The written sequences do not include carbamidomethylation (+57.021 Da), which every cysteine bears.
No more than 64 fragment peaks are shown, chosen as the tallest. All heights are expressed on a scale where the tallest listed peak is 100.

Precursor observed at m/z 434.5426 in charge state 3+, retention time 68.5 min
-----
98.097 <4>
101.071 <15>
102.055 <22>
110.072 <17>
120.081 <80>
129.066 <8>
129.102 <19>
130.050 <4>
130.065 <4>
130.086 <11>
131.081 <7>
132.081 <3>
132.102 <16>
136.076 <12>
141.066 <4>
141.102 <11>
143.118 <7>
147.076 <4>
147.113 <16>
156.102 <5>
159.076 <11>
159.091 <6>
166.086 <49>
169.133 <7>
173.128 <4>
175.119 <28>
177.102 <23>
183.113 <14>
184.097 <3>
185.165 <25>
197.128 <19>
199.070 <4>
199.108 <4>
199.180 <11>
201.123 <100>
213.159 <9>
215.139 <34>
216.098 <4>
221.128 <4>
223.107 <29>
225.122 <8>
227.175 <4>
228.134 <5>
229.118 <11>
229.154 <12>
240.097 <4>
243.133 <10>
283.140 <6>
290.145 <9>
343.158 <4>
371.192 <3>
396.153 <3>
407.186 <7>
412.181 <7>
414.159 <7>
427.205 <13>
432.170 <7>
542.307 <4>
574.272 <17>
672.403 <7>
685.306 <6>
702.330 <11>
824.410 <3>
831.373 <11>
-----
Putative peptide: DLELEQFHDR
Match confidence: near certain
Mass error: +0.9 ppm; Matched intensity: 42%; Protein: Calmegin (clgn, Q08BY9); Observed mass: 1300.606 Da; Order not fixed by the main ion series: D1-L2, E3-L4
Annotated peaks:
- 201.123: a(2)
- 120.081: immonium F
- 175.119: y(1)
- 102.055: immonium E
- 574.272: y(4)
- 110.072: immonium H
- 101.071: immonium Q
- 427.205: y(3)
- 831.373: y(6)
- 702.330: y(5)
- 229.118: b(2)
- 290.145: y(2)
- 407.186: y(6)-H2O 2+
- 685.306: y(5)-NH3
- 343.158: y(5)-NH3 2+
- 371.192: internal LEQ

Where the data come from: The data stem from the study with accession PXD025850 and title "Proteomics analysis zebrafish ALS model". The sample was taken from Danio rerio. Conditions of this sample: material: whole larvae; time: 6 days post fertilization. The peptides come from proteins digested with trypsin. Tandem mass spectra were obtained on Q Exactive.